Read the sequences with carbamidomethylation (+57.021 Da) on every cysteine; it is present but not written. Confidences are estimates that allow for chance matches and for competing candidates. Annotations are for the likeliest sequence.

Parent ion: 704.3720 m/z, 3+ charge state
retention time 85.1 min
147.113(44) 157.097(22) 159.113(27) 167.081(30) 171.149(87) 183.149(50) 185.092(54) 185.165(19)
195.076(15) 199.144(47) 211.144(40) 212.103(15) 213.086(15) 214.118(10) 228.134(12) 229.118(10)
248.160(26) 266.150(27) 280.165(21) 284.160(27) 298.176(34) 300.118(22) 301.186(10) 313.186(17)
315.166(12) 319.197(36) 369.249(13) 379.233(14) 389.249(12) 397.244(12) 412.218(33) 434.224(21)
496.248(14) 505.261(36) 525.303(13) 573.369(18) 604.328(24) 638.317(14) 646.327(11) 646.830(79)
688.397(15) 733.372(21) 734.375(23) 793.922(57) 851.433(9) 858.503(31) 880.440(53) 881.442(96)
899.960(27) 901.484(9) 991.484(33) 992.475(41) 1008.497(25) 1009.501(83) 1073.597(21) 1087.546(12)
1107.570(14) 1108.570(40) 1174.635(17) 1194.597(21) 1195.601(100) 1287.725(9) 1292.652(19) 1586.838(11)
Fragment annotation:
- a2, 171.15
- y15++, 793.92
- b2, 199.14
- y1, 147.11
- y8, 858.50
- y17++, 899.96
- int. DPS, 300.12
- y10, 1073.60
- y5, 573.37
- y11, 1174.64
- b3, 313.19
- y6, 688.40
- y3, 389.25
- y15, 1586.84
- y12, 1287.73
- y16++, 851.43
Rank 1: VVNPDPSDLTSQGLDALNKK (prob. 99%)
Modifications: none
Error: +1.7 ppm
Matched intensity: 24%
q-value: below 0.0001
Protein match: Catechol-O-methyltransferase domain containing 1 (comtd1, A0A8C4GUG2)
Taxon: Dicentrarchus labrax
Order not fixed by the main ion series: P6-D8, S11-Q12, G13-L14, A16-L17, N18-K19
Likely interfering peptide: LPSVQFEVADATK/2 at m/z 702.87, with b2 211.14, y2 248.16, b3 298.18, y3 319.20, b4 397.24, y4 434.22, y5 505.26, b5 525.30, y6 604.33, y7 733.37, y8 880.44, y9 1008.50, y10 1107.57, y11 1194.60

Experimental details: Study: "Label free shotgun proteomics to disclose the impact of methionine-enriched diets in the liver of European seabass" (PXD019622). Species of origin: Dicentrarchus labrax. Sample conditions: material: liver; time: 85 days of feeding. The digesting enzyme was trypsin. MS used: Q Exactive.